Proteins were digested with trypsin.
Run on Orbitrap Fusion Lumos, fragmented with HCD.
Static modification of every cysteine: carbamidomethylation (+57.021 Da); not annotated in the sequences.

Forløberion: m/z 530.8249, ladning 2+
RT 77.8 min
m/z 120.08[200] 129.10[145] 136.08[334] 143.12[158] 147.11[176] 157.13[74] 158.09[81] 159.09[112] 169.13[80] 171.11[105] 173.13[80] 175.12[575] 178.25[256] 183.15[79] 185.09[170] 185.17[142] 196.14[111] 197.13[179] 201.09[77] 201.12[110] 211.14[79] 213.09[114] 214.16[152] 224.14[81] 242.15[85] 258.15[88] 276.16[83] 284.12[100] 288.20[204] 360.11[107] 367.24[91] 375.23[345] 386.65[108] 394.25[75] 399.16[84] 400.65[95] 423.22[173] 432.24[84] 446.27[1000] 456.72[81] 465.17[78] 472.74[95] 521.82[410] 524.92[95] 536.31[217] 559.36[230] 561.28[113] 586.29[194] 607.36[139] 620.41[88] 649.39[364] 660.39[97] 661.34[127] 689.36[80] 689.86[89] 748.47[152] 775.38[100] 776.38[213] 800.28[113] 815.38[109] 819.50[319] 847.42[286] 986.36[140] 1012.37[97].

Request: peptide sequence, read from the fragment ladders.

Precursor m/z 530.8249 at 2+ works out to 1059.635 Da neutral mass.

y series from the C-terminal end, starting value H2O + H+ (19.018):
y1 147.11: +128.09 = K
y2 276.16: +129.05 = E
y3 423.22: +147.06 = F
y4 536.31: +113.09 = L/I
y5 649.39: +113.08 = L/I
y6 748.47: +99.08 = V
y7 819.50: +71.03 = A
End of the y ladder to MH+: 241.14 = a gap that could be L/I + Q

From these steps alone: <gap 241.14>AVLLFEK. L is written for L/I.

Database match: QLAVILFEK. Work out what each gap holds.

The gap of 241.14 is QL, calculated 241.143.
The peptide's calculated mass is 1059.633 Da.

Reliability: high, 99%
Peak assignments: y1 = 147.11 | y2 = 276.16 | y3 = 423.22 | y4 = 536.31 | y5 = 649.39 | y6 = 748.47 | y7 = 819.50 | b2 = 242.15 | y1-18 = 129.10 | y2-18 = 258.15 | b2-18 = 224.14 | b4-18 = 394.25 | b6-18 = 620.41 | a2 = 214.16 | precursor-18^2+ = 521.82 | imm. F = 120.08